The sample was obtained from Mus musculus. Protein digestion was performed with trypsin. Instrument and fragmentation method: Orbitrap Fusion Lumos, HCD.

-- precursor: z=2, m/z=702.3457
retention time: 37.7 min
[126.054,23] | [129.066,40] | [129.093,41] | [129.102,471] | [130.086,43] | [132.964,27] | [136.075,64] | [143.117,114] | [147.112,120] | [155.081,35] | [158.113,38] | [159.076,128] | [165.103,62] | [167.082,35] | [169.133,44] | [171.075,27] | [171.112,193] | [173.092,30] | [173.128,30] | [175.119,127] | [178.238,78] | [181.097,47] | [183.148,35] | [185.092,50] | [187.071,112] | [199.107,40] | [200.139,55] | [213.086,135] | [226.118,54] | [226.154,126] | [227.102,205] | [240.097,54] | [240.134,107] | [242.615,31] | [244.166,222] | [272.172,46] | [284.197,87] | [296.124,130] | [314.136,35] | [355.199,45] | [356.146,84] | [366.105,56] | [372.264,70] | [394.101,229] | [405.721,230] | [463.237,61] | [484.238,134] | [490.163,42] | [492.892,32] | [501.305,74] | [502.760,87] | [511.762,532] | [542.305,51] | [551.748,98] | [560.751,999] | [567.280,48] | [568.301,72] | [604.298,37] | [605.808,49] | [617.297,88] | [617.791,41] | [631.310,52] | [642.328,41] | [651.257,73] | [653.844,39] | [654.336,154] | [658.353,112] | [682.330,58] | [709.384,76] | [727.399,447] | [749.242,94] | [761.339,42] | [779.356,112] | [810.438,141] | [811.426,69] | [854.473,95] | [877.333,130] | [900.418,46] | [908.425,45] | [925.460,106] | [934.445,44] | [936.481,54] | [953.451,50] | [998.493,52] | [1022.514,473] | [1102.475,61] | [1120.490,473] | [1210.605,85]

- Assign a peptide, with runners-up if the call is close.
  GLIPDT[Phospho]PEEKPK (almost certain, 99%)

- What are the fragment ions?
  y(1)-H2O at 129.102, y(1)-NH3 at 130.086, a(2) at 143.117, y(1) at 147.112, b(2) at 171.112, internal PD-CO at 185.092, internal PE-CO at 199.107, internal PD at 213.086, y(2)-H2O at 226.154, internal PE at 227.102, y(2) at 244.166, b(3) at 284.197, y(6)-H2O^2 at 355.199, internal PEE at 356.146, y(3) at 372.264, internal PDT[Phospho] at 394.101, y(7)-H3PO4^2 at 405.721, y(8)-H3PO4^2 at 463.237, internal PEEK at 484.238, y(4) at 501.305, y(9)-H3PO4^2 at 511.762, y(9)-H2O^2 at 551.748, y(9)^2 at 560.751, y(10)-H3PO4^2 at 568.301, y(10)^2 at 617.297, y(6)-H2O at 709.384, y(6) at 727.399, internal PDT[Phospho]PEE at 749.242, y(7)-H3PO4 at 810.438, y(7) at 908.425, y(8)-H3PO4 at 925.460, b(9)-H3PO4 at 934.445, y(9)-H3PO4 at 1022.514, y(9)-H2O at 1102.475, y(9) at 1120.490

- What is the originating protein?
  Serine racemase (Srr, Q9QZX7), residues 66 to 77.

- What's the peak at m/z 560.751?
  m/z: 560.751 | Ion: y(9)^2 | Description: the last 9 residues (PDTPEEKPK), charge 2+